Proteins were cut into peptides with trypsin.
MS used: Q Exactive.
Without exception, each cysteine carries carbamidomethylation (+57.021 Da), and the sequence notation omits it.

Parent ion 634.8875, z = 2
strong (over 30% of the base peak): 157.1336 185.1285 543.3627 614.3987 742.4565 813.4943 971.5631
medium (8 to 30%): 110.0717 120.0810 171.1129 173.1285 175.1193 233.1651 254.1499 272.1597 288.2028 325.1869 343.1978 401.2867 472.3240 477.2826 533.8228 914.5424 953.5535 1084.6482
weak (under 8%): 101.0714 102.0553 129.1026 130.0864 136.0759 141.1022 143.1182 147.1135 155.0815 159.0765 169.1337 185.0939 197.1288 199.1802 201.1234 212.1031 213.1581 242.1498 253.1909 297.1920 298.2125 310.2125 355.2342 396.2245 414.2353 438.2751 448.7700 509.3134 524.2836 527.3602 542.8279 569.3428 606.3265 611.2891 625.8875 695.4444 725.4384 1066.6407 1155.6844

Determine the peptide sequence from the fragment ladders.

The precursor m/z of 634.8875 at charge 2+ translates to a neutral mass of 1267.760 Da.

From the C-terminus, the y series, with water plus one proton (19.018) as its origin:
y1 175.1193: +156.1015 = R
y2 288.2028: +113.0835 = L/I
y3 401.2867: +113.0839 = L/I
y4 472.3240: +71.0373 = A
y5 543.3627: +71.0387 = A
y6 614.3987: +71.0360 = A
y7 742.4565: +128.0578 = Q
y8 813.4943: +71.0378 = A
y9 914.5424: +101.0481 = T
y10 971.5631: +57.0207 = G
y11 1084.6482: +113.0851 = L/I
y12 1155.6844: +71.0362 = A
From the final y ion to the whole peptide (MH+): 113.08 = L/I

b series, N-terminal residue first, counted from a proton (1.007):
b2 185.1285: +184.1212 = a gap, perhaps A + L/I
b3 298.2125: +113.0840 = L/I
b4 355.2342: +57.0217 = G

With a calculated mass of 1267.761 Da, LALGTAQAAALLR is the matched peptide. The steps do not tell L from I, so the letters chosen there are not shown by the ladders.

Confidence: 99%
Peak identities:
| m/z | ion |
|---|---|
| 175.1193 | y1 |
| 288.2028 | y2 |
| 401.2867 | y3 |
| 472.3240 | y4 |
| 543.3627 | y5 |
| 614.3987 | y6 |
| 742.4565 | y7 |
| 813.4943 | y8 |
| 914.5424 | y9 |
| 971.5631 | y10 |
| 1084.6482 | y11 |
| 542.8279 | y11^2+ |
| 1155.6844 | y12 |
| 185.1285 | b2 |
| 298.2125 | b3 |
| 355.2342 | b4 |
| 448.7700 | y9-H2O^2+ |
| 953.5535 | y10-H2O |
| 477.2826 | y10-H2O^2+ |
| 1066.6407 | y11-H2O |
| 533.8228 | y11-H2O^2+ |
| 569.3428 | y12-H2O^2+ |
| 438.2751 | b5-H2O |
| 509.3134 | b6-H2O |
| 157.1336 | a2 |
| 625.8875 | precursor-H2O^2+ |
| 143.1182 | int LG-CO |
| 159.0765 | int GT |
| 171.1129 | int LG |
| 242.1498 | int ALG |
| 254.1499 | int LGT-H2O |
| 272.1597 | int LGT |
| 343.1978 | int ALGT |
| 101.0714 | imm Q |